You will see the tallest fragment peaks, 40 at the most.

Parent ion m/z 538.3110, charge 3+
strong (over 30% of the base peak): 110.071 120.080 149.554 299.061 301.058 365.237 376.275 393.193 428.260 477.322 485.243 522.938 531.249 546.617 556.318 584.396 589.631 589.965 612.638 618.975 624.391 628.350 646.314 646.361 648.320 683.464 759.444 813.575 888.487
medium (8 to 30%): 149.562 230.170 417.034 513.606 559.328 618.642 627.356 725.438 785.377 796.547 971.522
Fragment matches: 376.275 -> y1 +K(tmt); 477.322 -> y2 +T; 624.391 -> y3 +F; 725.438 -> y4 +T; 559.328 -> b3 +(tmt)-DTL; 646.361 -> b4 +S; 759.444 -> b5 +L; 888.487 -> b6 +E; 628.350 -> b4-H2O; 971.522 -> b7-H2O; 120.080 -> Imm-F; 230.170 -> intact tag
Peptide candidates:
* (tmt)-DTLSLETFTK(tmt): very high, 99%
Mods: a TMT 6/10/11-plex tag on the N-terminus and a TMT 6/10/11-plex tag on K10 | Molecular formula: C67[13C]8H123N13[15N]2O23 | Intensity explained: 32% | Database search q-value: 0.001 | Observed mass: 1611.911 Da | Order not shown by the fragments: D1-L3

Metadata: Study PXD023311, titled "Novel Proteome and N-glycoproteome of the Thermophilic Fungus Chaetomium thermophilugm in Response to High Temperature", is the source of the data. The origin of the sample is Thermochaetoides thermophila. Peptides were generated by digestion with trypsin. Fragmentation: HCD; instrument: Q Exactive Plus.